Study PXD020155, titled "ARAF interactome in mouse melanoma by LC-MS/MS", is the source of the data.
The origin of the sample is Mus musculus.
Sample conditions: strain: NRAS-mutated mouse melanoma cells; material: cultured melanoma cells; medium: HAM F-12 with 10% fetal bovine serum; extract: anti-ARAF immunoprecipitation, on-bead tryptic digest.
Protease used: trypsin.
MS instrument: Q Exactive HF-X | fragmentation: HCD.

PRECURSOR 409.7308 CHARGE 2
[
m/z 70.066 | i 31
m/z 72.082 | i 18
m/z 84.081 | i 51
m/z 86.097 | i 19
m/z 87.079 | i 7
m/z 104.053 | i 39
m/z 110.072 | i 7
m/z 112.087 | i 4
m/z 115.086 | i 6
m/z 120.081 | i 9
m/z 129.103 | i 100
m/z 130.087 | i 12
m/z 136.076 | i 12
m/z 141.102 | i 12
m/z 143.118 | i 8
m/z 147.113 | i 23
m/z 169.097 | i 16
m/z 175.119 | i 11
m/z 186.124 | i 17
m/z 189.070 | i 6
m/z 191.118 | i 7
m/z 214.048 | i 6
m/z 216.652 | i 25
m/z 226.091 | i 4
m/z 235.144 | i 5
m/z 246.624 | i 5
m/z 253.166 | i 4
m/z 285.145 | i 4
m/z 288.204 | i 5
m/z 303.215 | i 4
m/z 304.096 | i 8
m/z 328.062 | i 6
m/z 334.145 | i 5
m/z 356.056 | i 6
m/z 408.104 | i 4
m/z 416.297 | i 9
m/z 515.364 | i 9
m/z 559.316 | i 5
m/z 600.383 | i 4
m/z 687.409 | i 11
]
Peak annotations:
y1 147.113
y2 303.215
y3 416.297
y4 515.364
y6 687.409
b2 189.070
b3 304.096
y1-H2O 129.103
y1-NH3 130.087
V immonium 72.082
K-NH3 immonium 84.081
L/I immonium 86.097
M immonium 104.053
R-NH3 immonium 112.087
Putative peptide: MGDVLRK
P(correct): 99%
Modifications: none
Theoretical neutral mass: 817.4480 Da
Precursor mass error: -1.2 ppm
Intensity explained: 57%
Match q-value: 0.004
Organism: Mus musculus
Observed mass: 817.447 Da
Cleavage: one end was not made by the enzyme